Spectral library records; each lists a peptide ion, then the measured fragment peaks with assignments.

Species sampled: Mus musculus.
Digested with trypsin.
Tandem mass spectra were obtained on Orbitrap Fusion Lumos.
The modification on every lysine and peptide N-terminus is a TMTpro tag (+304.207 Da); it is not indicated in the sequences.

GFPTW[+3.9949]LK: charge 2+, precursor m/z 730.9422
110.0713 16
119.6935 5
120.0805 17 imm. F
136.0756 8
144.1170 17
144.1334 5
170.1016 8
174.0551 10
175.1190 25
178.2989 6
211.1444 7
230.1702 65
233.1800 27
246.1330 9
255.5732 6
268.1652 9
303.1620 9
305.2146 48 cleaved tag
319.1936 21
323.2254 15
362.2363 55 b1
365.1016 7
388.2884 9
389.1835 10 internal-PTW[+3.9949]
390.3036 8
404.2825 11
418.2990 9
423.2539 8
425.2775 9
451.3202 100 y1
474.2695 9
481.3100 51 a2
506.2190 9
509.3049 92 b2
537.0546 8
564.4044 40 y2
573.5163 8
703.4404 22
707.4043 16 b4
724.4314 22
754.4781 28 y3
798.4609 13
832.4700 10
855.5317 16 y4
879.4744 8 b5-H2O
897.4792 31 b5
940.5142 11
952.5789 95 y5
1002.5704 12
1010.5733 25
1099.6469 11 y6
1156.6792 13
1229.7133 10
1231.7106 20
1260.6974 8
1282.7162 11
1286.7330 13
1299.7473 11
1300.7388 71
ID confidence: fairly confident, 90%

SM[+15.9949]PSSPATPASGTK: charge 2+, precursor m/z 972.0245
110.9505 4
120.0054 4
123.7717 5
138.0547 13
175.1188 11
176.5961 6
183.1458 6
190.5993 6
194.2190 6
225.0923 6
230.1698 23
233.1808 16
255.1448 9
272.3428 7
282.9216 6
293.0691 7
298.7606 6
305.2144 23 cleaved tag
362.2357 11
365.7065 7
366.2805 7
392.2457 31 b1
451.3194 20 y1
463.2821 13
475.2832 17 b2-CH4SO
539.2807 24 b2
552.3672 11 y2
609.3887 17 y3
659.3688 12 b4-CH4SO
696.4228 25 y4
723.3704 8 b4
747.4073 8
775.3370 41
792.3651 41
810.3962 12 b5
823.4102 15
864.5104 69 y6
908.5367 32
914.4915 9 b7-CH4SO
920.3854 7
963.9406 10
965.5546 10 y7
1015.5389 17 b8-CH4SO
1079.5344 9 b8
1104.4736 9
1122.4802 100
1133.6469 17 y9
1180.2836 7
1221.6868 14
1304.1581 7
1308.7102 8
1343.7919 7
1355.6898 7
1381.5583 12
1405.7598 18
1718.9067 11
1719.9097 25
1721.9144 13
1724.9220 12
1729.3384 7
1766.7373 9
1783.7502 12
1784.7532 32
1786.7734 12
1788.7623 10
1880.0437 67
ID confidence: confident, 98%

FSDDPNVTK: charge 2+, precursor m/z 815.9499
120.0806 1 imm. F
144.0283 1
173.1493 3
175.1189 1
178.1659 2
189.3673 1
212.1025 7 internal-PN
230.1698 29
232.1765 5
248.1602 1
248.1932 3
304.2296 1
305.2138 28 cleaved tag
311.1705 3 internal-PNV
323.2043 1
323.2244 3
327.1297 1 internal-DPN
388.2875 7
391.2328 1
394.2081 1
396.2413 1
412.2193 3 internal-PNVT
418.2978 2
420.2395 4
424.2873 14 a1
429.0534 1
435.3250 1
451.2830 2
451.3190 30 y1
452.2820 28 b1
511.3218 2 a2
529.1879 2
532.3415 1
534.3558 2 y2-H2O
539.3134 8 b2
548.2988 5
552.3662 34 y2
556.3427 1
558.3235 4
562.3524 1
579.3774 1
609.2292 1
614.3003 1
615.2473 1
619.3701 2
628.2551 2
630.3542 2
633.3671 5
647.3666 5
651.4349 12 y3
654.3401 25 b3
656.8886 2
669.2966 1
671.3713 1
690.3879 1
697.3812 4
701.3936 4
717.7267 1
729.3065 1
748.4532 2 y4-NH3
751.3560 4 b4-H2O
760.4509 5
762.9284 1
765.4766 5 y4
768.3637 2
769.3669 100 b4
776.4475 2
823.4366 1
844.5182 4 y5-H2O
861.5231 1
862.5295 81 y5
865.4338 2
904.3838 1
923.4130 1
923.5114 3
952.4656 3 a6
959.5479 2 y6-H2O
962.4467 1 b6-H2O
977.5544 8 y6
980.4610 19 b6
1024.5006 1
1051.5345 6 a7
1075.5693 1
1079.5292 13 b7
1092.5770 3 y7
1100.5303 1
1136.5504 2
1162.5721 2 b8-H2O
1179.6138 6 y8
1180.5898 5
1198.5881 3
1316.6329 1
1326.6759 2
1369.7238 2
1401.7244 2
1452.7340 2
1469.7454 4
1470.7491 12
1524.8550 2
1612.8800 2
ID confidence: confident, 99%